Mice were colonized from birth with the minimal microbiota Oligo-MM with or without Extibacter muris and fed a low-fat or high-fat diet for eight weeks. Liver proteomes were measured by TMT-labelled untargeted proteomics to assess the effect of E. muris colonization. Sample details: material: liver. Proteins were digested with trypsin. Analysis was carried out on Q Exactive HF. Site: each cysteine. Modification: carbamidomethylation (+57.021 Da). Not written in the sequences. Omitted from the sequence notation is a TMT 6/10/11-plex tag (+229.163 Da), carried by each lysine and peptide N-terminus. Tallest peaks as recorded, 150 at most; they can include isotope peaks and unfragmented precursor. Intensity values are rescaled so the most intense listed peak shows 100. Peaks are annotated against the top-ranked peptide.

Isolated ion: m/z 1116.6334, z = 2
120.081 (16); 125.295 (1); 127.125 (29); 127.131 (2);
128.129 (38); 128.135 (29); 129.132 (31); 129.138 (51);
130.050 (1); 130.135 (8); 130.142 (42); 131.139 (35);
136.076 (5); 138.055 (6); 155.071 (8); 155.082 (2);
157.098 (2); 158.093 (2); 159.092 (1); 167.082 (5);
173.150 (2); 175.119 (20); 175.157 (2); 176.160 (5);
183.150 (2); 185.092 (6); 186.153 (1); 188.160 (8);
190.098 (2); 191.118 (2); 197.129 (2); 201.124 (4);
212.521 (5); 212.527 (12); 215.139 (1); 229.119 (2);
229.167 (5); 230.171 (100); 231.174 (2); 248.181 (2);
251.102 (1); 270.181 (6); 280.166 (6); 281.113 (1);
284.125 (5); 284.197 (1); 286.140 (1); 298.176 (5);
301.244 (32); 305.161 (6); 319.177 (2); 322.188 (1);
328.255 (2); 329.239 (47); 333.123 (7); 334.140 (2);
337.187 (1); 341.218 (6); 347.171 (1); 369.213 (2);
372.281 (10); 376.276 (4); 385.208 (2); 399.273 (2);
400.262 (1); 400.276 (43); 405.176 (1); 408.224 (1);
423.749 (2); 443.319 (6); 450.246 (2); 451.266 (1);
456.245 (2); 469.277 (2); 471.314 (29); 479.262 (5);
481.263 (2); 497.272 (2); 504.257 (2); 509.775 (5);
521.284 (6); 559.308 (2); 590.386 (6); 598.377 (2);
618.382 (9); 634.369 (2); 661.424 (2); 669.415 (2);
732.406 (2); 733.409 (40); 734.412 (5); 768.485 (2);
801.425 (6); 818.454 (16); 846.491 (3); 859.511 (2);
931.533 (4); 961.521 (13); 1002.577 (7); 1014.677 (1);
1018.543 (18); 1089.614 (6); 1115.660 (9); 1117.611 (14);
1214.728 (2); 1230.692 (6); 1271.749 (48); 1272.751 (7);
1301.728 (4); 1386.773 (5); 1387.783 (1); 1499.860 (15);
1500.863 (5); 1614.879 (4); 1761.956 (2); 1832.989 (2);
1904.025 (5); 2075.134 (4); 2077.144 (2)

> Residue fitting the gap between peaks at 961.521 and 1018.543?
Delta = 57.022; match: glycine (G) (residue mass 57.021).

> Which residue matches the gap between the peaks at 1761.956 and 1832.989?
The observed gap, 71.033, agrees with the residue mass of alanine (A), 71.037.

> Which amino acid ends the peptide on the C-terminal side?
Arginine, symbol R.

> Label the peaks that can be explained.
175.119 [y1 +R]; 322.188 [y2 +F]; 450.246 [y4 +GA]; 521.284 [y5 +A]; 634.369 [y6 +I]; 818.454 [y8 +PS]; 931.533 [y9 +L]; 1002.577 [y10 +A]; 1214.728 [y12 +VL]; 1271.749 [y13 +G]; 1386.773 [y14 +D]; 1499.860 [y15 +L]; 1614.879 [y16 +D]; 1761.956 [y17 +F]; 1832.989 [y18 +A]; 1904.025 [y19 +A]; 329.239 [b1 +V]; 400.276 [b2 +A]; 471.314 [b3 +A]; 618.382 [b4 +F]; 733.409 [b5 +D]; 846.491 [b6 +L]; 961.521 [b7 +D]; 1018.543 [b8 +G]; 1230.692 [b10 +VL]; 1301.728 [b11 +A]; 158.093 [y1-NH3]; 305.161 [y2-NH3]; 504.257 [y5-NH3]; 801.425 [y8-NH3]; 301.244 [a1]; 372.281 [a2]; 443.319 [a3]; 590.386 [a4]; 157.098 [GV internal]; 167.082 [PS-H2O internal]; 185.092 [PS internal]; 201.124 [SI internal]; 229.119 [DL internal]; 270.181 [GVL internal]; 280.166 [LPS-H2O internal]; 284.197 [VLA internal]; 286.140 [LDG internal]; 298.176 [LPS internal]; 334.140 [AFD internal]; 341.218 [GVLA internal]; 347.171 [AGAF internal]; 369.213 [ALPS internal]; 385.208 [LDGV internal]; 405.176 [AAFD internal]; 497.272 [PSIAGA internal]; 120.081 [immonium F]; 230.171 [tag ion]; 127.125 [reporter ion]; 127.131 [reporter ion]; 128.129 [reporter ion]; 128.135 [reporter ion]; 129.132 [reporter ion]; 129.138 [reporter ion]; 130.135 [reporter ion]; 130.142 [reporter ion]; 131.139 [reporter ion]; 231.174 [tag ion isotope]; 734.412 [b5 isotope]; 1272.751 [y13 isotope]; 1387.783 [y14 isotope]; 1500.863 [y15 isotope]

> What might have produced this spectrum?
VAAFDLDGVLALPSIAGAFR - high, 99%

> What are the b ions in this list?
b1, b2, b3, b4, b5, b6, b7, b8, b10 and b11.

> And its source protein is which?
Bifunctional epoxide hydrolase 2 (Ephx2, P34914), residues 5 to 24.